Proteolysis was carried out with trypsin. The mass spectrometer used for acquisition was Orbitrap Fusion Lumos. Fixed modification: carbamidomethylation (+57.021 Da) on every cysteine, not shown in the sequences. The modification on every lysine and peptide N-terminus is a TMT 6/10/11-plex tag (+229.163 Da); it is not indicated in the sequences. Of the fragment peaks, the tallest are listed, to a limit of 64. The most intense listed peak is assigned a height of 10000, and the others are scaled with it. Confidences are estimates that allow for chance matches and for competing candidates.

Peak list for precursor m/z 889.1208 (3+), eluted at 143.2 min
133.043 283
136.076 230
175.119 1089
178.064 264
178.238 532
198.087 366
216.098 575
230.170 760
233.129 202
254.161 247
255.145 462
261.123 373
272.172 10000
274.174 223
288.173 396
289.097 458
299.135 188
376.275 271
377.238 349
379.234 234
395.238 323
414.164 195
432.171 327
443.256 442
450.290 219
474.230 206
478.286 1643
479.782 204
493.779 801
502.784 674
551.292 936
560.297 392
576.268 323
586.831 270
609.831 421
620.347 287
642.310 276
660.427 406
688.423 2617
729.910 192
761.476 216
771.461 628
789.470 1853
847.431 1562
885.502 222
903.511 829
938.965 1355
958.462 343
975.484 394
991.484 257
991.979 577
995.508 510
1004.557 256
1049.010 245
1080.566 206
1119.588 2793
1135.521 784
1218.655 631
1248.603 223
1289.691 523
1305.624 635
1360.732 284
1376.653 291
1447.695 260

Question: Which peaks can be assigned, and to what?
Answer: 175.119 y1 +R, 272.172 y2 +P, 474.230 y4 +SD, 847.431 y7 +PYL, 975.484 y8 +Q, 1135.521 y9 +C, 1248.603 y10 +L, 1305.624 y11 +G, 1376.653 y12 +A, 1447.695 y13 +A, 377.238 b1 +F, 478.286 b2 +T, 688.423 b4 +PL, 789.470 b5 +T, 903.511 b6 +N, 1004.557 b7 +T, 1119.588 b8 +D, 1218.655 b9 +V, 1289.691 b10 +A, 1360.732 b11 +A, 254.161 y2-H2O, 255.145 y2-NH3, 958.462 y8-NH3, 771.461 b5-H2O, 885.502 b6-H2O, 450.290 a2, 660.427 a4, 761.476 a5, 198.087 int(TN-H2O), 216.098 int(TN), 233.129 int(PY-CO), 261.123 int(PY), 289.097 int(CQ), 432.171 int(TNTD), 576.268 int(PYLSD), 642.310 int(PLTNTD), 133.043 C(cam) immonium, 136.076 Y immonium, 230.170 intact tag

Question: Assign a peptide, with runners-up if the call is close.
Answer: {"FTPLTNTDVAAGLCQPYLSDPR": 0.99}

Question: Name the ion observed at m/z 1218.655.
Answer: m/z 1218.655 is due to b9, that is, the first 9 residues (FTPLTNTDV), charge 1+.

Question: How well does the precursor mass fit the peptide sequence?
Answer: Error in ppm: -0.6 (calculated m/z 889.1213).